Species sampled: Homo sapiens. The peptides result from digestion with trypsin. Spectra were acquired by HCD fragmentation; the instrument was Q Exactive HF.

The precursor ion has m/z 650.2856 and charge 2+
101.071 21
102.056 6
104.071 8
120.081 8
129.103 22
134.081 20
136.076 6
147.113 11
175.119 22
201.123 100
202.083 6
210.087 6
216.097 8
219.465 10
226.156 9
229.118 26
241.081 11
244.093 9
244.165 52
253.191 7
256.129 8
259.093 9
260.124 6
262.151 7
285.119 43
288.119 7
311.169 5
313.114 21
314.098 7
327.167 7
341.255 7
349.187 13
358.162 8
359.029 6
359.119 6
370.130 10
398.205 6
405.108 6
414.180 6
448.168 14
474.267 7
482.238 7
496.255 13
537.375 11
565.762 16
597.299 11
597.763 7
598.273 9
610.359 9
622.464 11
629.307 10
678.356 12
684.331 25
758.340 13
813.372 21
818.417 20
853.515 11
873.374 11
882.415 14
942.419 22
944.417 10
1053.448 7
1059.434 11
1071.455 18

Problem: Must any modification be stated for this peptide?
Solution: Yes, list deamidation on Q3.

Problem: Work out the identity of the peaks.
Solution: 175.119: y1; 262.151: y2; 349.187: y3; 496.255: y4; 597.299: y5; 684.331: y6; 813.372: y7; 942.419: y8; 1071.455: y9; 229.118: b2; 358.162: b3; 1053.448: y9-H2O; 201.123: a2; 102.056: Imm-E; 120.081: Imm-F

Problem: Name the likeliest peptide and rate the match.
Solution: DIQ[Deamidated]EESTFSSR (prob. 99%)